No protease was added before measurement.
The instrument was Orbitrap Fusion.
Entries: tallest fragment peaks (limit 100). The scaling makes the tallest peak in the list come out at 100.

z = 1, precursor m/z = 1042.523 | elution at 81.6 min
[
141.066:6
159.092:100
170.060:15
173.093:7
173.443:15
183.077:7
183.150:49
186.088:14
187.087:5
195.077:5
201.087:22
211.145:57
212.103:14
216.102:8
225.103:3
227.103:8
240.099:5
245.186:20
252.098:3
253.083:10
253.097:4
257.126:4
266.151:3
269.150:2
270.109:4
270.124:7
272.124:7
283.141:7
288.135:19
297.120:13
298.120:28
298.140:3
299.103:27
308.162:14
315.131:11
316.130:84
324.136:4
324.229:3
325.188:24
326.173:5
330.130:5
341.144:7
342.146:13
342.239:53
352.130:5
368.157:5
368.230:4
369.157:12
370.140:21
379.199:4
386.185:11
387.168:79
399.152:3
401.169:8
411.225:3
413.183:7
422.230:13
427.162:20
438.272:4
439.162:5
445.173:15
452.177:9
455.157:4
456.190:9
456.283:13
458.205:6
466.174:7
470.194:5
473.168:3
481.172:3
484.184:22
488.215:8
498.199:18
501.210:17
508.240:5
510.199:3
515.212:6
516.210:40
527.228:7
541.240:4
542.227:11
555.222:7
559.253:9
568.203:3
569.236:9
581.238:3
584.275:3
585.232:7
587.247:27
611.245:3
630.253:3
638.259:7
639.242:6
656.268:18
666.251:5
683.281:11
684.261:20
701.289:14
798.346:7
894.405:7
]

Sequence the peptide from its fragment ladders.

A precursor at m/z 1042.523 with charge 1+ means a neutral mass of 1041.516 Da.

y ladder from the C-terminus, baseline water + proton = 19.018:
y2 245.186: +226.168 = perhaps L/I + L/I
y3 342.239: +97.053 = P
y4 456.283: +114.044 = N
Step from the final y ion to the whole peptide (MH+): 586.24 = a stretch that the mass alone does not identify

The b-ion series, read from the N-terminus, with a start of 1.007 (one proton):
b2 201.087: +200.080 = a mass that would fit A + E, or C + P
b3 387.168: +186.081 = W
b4 516.210: +129.042 = E
b5 587.247: +71.037 = A
b6 701.289: +114.042 = N
b7 798.346: +97.057 = P
Gap from the last b ion to MH+ - H2O: 226.17 = perhaps L/I + L/I

Reading, N- to C-terminus: {200.080}WEANP{226.168} (unresolved stretches are given as masses).

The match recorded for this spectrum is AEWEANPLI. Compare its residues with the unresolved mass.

200.080 Da is AE, whose residues add up to 200.080.
226.168 Da is LI, whose residues add up to 226.168.
Total: 1041.513 Da calculated, 1041.516 Da from the precursor.

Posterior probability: 0.99
Peak annotations:
mz,ion
159.092,immonium W
387.168,b3
342.239,y3
516.210,b4
587.247,b5
325.188,internal-NPL
201.087,b2
427.162,internal-EWE-H2O
245.186,y2
684.261,b6-NH3
498.199,b4-H2O
501.210,internal-WEAN
445.173,internal-EWE
701.289,b6
297.120,internal-EAN-H2O
456.283,y4
315.131,internal-EAN
683.281,b6-H2O
569.236,b5-H2O
559.253,a5
488.215,a4
894.405,b8-NH3
283.141,internal-ANP
173.093,a2
798.346,b7
438.272,y4-H2O
324.229,y3-H2O